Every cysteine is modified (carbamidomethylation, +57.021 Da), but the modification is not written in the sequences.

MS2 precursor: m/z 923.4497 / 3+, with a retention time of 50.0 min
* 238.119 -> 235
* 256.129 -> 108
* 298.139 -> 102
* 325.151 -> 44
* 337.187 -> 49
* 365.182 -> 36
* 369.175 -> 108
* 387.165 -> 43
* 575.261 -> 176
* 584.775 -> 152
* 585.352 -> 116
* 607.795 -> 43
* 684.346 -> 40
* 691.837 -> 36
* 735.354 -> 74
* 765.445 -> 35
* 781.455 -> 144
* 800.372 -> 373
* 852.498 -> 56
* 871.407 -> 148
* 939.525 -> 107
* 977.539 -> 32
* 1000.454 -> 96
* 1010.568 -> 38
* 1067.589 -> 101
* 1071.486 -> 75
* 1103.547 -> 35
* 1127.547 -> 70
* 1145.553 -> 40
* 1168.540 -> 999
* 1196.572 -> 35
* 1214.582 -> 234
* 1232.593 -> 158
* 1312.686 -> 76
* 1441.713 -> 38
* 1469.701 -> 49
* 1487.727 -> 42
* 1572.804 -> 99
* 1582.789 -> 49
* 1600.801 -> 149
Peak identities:
* 575.261 = y(5)
* 800.372 = y(7) +PQ
* 871.407 = y(8) +A
* 1000.454 = y(9) +E
* 1071.486 = y(10) +A
* 1168.540 = y(11) +P
* 584.775 = y(11)²⁺
* 1145.553 = b(11)
* 1232.593 = b(12) +S
* 1487.727 = b(15) +PAS
* 1600.801 = b(16) +L
* 365.182 = b(4)-H2O
* 684.346 = b(6)-H2O
* 1127.547 = b(11)-H2O
* 1214.582 = b(12)-H2O
* 607.795 = b(12)-H2O²⁺
* 691.837 = b(14)-H2O²⁺
* 1469.701 = b(15)-H2O
* 735.354 = b(15)-H2O²⁺
* 1582.789 = b(16)-H2O
* 256.129 = a(3)
* 1572.804 = a(16)
* 298.139 = internal-PAE
* 369.175 = internal-PAEA
Top hit: EPGVYRPSSTASPASLPAEAPQPGMDR (highly likely, 90%)
Modified residues: none | Elemental formula: C118H186N34O41S | Precursor mass error: +1.3 ppm | Intensity explained: 74% | Bonds covered: 9 of 26 | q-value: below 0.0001 | Source protein: Dihydroxyacetone kinase family protein (MXAN_0618, Q1DEN7) | Order not shown by the fragments: E1-A11, P13-S15, P21-Q22, P23-R27

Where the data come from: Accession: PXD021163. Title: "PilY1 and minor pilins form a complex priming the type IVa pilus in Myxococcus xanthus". The sample comes from Myxococcus xanthus DK 1622. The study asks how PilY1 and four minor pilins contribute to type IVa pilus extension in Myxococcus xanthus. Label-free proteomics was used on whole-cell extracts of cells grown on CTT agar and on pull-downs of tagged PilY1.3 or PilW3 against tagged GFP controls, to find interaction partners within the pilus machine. Experimental condition: strain: DK1622 derivative. Digested with trypsin. Mass spectrometer: Q Exactive.